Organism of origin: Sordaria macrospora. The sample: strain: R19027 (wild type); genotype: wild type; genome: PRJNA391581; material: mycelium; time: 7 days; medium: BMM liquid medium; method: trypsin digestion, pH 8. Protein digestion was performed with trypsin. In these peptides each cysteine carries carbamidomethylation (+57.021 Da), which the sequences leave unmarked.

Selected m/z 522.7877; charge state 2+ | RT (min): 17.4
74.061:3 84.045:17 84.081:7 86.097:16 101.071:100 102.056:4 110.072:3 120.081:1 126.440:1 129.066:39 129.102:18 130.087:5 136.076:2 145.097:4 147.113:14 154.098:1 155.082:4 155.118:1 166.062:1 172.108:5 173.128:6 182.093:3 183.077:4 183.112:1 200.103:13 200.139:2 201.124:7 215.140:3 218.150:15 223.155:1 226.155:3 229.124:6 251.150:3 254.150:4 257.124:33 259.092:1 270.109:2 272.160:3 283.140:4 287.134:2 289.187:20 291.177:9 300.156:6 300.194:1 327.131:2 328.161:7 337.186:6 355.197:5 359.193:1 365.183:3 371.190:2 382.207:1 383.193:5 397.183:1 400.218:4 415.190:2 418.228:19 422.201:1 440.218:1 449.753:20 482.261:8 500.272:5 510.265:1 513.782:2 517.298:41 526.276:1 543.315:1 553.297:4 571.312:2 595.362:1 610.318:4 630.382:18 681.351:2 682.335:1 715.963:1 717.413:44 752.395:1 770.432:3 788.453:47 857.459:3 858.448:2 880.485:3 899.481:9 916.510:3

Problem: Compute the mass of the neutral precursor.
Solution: That works out to 1043.561 Da: (m/z − 1.00728) × 2.

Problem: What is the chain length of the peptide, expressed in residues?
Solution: Peptide length = 11 residues.

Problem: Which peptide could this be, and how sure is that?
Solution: GAQASIVEAAK (prob. 99%)

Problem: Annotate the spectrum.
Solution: 84.045 (immonium E-H2O) | 84.081 (immonium K-NH3) | 86.097 (immonium L/I) | 101.071 (a2) | 102.056 (immonium E) | 129.066 (b2) | 129.102 (y1-H2O) | 130.087 (y1-NH3) | 147.113 (y1) | 172.108 (int(AQ-CO)) | 200.103 (int(AQ)) | 200.139 (y2-H2O) | 201.124 (y2-NH3) | 218.150 (y2) | 257.124 (b3) | 272.160 (y3-NH3) | 287.134 (int(QAS)) | 289.187 (y3) | 300.156 (int(VEA)) | 300.194 (int(SIV)) | 328.161 (b4) | 371.190 (int(VEAA)) | 397.183 (b5-H2O) | 400.218 (y4-H2O) | 415.190 (b5) | 418.228 (y4) | 449.753 (y9-H2O++) | 500.272 (y5-NH3) | 510.265 (b6-H2O) | 513.782 (parent-H2O++) | 517.298 (y5) | 610.318 (b7-NH3) | 630.382 (y6) | 717.413 (y7) | 788.453 (y8) | 899.481 (y9-NH3) | 916.510 (y9)